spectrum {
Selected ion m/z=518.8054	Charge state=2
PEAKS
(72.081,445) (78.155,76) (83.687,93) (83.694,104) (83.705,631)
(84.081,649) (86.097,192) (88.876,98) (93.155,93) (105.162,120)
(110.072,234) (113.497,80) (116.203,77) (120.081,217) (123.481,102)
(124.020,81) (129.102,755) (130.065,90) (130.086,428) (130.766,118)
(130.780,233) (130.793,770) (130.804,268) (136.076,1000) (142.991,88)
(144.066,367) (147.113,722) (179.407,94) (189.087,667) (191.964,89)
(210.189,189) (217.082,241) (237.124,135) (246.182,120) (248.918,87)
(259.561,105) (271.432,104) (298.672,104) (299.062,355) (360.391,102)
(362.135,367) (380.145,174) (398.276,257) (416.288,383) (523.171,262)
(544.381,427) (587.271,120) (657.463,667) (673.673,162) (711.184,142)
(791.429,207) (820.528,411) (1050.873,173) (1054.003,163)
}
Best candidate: DTYLKGLVK
Est. probability: 0.99
Other possibilities: n/a
Mods: none | Elemental formula: C48H81N11O14 | Precursor mass error: -0.2 ppm | Matched intensity: 56% | Backbone bonds with an ion: 6 of 8 | Neutral mass: 1035.596 Da
Peak annotations:
y1	147.113
y2	246.182
y4	416.288
y5	544.381
y6	657.463
y7	820.528
b2	217.082
b3	380.145
b7	791.429
y1-H2O	129.102
y1-NH3	130.086
y4-H2O	398.276
b3-H2O	362.135
a2	189.087
imm(V)	72.081
imm(K-NH3)	84.081
imm(L/I)	86.097
imm(Y)	136.076

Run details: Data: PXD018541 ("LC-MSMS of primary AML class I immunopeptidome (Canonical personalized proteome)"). In terms of species, the sample is from Homo sapiens. Recorded for this sample: material: leukemic blasts; clinical group: acute myeloid leukemia; extract: MHC class I peptides. Which protease was used? None; the peptides were measured undigested. The mass spectrometer used for acquisition was Q Exactive HF.